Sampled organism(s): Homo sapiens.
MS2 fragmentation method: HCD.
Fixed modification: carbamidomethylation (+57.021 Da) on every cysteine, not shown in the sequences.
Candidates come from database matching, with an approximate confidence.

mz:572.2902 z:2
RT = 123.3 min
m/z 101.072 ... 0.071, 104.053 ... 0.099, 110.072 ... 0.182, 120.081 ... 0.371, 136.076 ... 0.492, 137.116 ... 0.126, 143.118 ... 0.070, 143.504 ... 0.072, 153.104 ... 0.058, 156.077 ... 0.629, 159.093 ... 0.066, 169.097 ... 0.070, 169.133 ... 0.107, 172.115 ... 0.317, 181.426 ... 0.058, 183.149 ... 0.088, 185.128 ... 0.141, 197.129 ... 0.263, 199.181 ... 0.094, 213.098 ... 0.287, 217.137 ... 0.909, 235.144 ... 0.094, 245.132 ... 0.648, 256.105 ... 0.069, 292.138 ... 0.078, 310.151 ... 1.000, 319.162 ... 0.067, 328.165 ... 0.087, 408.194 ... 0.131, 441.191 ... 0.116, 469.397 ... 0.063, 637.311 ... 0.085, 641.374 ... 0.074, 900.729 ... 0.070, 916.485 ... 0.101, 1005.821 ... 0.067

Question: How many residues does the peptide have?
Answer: 10 residues long.

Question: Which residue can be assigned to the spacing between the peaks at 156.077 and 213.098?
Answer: Taking the difference yields 57.021, in agreement with glycine (G), residue mass 57.021.

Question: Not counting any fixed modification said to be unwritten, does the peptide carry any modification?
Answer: No reportable modification.

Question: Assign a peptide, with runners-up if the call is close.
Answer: MLYVPVMPGH (confidence 99%)

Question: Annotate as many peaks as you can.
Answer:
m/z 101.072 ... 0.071 ?, 104.053 ... 0.099 imm(M), 110.072 ... 0.182 imm(H), 120.081 ... 0.371 ?, 136.076 ... 0.492 imm(Y), 137.116 ... 0.126 ?, 143.118 ... 0.070 ?, 143.504 ... 0.072 ?, 153.104 ... 0.058 ?, 156.077 ... 0.629 y1, 159.093 ... 0.066 ?, 169.097 ... 0.070 ?, 169.133 ... 0.107 int VP-CO, 172.115 ... 0.317 ?, 181.426 ... 0.058 ?, 183.149 ... 0.088 ?, 185.128 ... 0.141 ?, 197.129 ... 0.263 int VP, 199.181 ... 0.094 ?, 213.098 ... 0.287 y2, 217.137 ... 0.909 a2, 235.144 ... 0.094 ?, 245.132 ... 0.648 b2, 256.105 ... 0.069 ?, 292.138 ... 0.078 y3-H2O, 310.151 ... 1.000 y3, 319.162 ... 0.067 y6^2+, 328.165 ... 0.087 ?, 408.194 ... 0.131 b3, 441.191 ... 0.116 y4, 469.397 ... 0.063 ?, 637.311 ... 0.085 y6, 641.374 ... 0.074 ?, 900.729 ... 0.070 ?, 916.485 ... 0.101 ?, 1005.821 ... 0.067 ?

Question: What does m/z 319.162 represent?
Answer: You are looking at y6^2+ at m/z 319.162, which corresponds to the last 6 residues (PVMPGH), charge 2+.